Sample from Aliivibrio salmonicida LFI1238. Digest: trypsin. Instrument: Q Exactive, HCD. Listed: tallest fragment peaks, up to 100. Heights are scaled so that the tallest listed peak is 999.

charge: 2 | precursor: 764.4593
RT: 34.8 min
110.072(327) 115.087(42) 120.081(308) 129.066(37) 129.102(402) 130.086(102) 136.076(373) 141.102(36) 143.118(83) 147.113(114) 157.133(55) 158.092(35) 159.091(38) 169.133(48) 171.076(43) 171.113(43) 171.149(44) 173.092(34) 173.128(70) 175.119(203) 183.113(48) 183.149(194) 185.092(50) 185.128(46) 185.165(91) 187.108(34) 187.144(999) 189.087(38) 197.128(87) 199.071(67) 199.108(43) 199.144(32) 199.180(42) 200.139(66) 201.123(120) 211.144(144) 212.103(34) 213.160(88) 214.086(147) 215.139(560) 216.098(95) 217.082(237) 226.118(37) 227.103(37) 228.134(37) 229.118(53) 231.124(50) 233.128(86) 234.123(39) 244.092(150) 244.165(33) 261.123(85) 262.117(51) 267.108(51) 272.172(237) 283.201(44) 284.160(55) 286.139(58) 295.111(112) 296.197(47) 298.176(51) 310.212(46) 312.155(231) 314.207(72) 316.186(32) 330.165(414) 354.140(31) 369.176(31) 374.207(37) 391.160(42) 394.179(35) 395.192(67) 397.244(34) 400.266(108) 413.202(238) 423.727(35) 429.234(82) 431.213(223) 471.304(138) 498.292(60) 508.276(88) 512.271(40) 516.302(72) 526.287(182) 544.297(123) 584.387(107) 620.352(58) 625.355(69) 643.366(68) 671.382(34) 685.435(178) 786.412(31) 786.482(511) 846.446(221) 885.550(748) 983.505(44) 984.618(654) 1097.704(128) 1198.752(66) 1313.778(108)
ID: TLDTLVVTTLAKPR [very strong, 99%]
Calculated monoisotopic mass: 1526.9032 Da
Mass error: +0.6 ppm
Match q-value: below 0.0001
Precursor neutral mass: 1526.904 Da
Order not shown by the fragments: T1-L2
Labelled peaks:
| m/z | ion |
|---|---|
| 187.144 | a2 |
| 885.550 | y8 |
| 984.618 | y9 |
| 215.139 | b2 |
| 786.482 | y7 |
| 330.165 | b3 |
| 413.202 | b4-H2O |
| 217.082 | internal DT |
| 272.172 | y2 |
| 312.155 | b3-H2O |
| 431.213 | b4 |
| 175.119 | y1 |
| 526.287 | b5-H2O |
| 685.435 | y6 |
| 471.304 | y4 |
| 1097.704 | y10 |
| 544.297 | b5 |
| 201.123 | internal VT |
| 1313.778 | y12 |
| 400.266 | y3 |
| 584.387 | y5 |
| 185.165 | internal LV-CO |
| 213.160 | internal LV |
| 197.128 | b2-H2O |
| 429.234 | internal DTLV |
| 516.302 | a5 |
| 314.207 | internal TLV |
| 173.128 | internal VT-CO |
| 625.355 | b6-H2O |
| 643.366 | b6 |
| 199.071 | internal DT-H2O |
| 200.139 | internal AK |
| 1198.752 | y11 |
| 157.133 | internal LA-CO |
| 229.118 | internal LD |
| 298.176 | internal TTL-H2O |
| 183.113 | internal VT-H2O |
| 296.197 | internal TLV-H2O |
| 185.128 | internal LA |
| 171.149 | internal VV-CO |
| 189.087 | internal DT-CO |
| 158.092 | y1-NH3 |
| 199.144 | internal VV |
| 316.186 | internal TTL |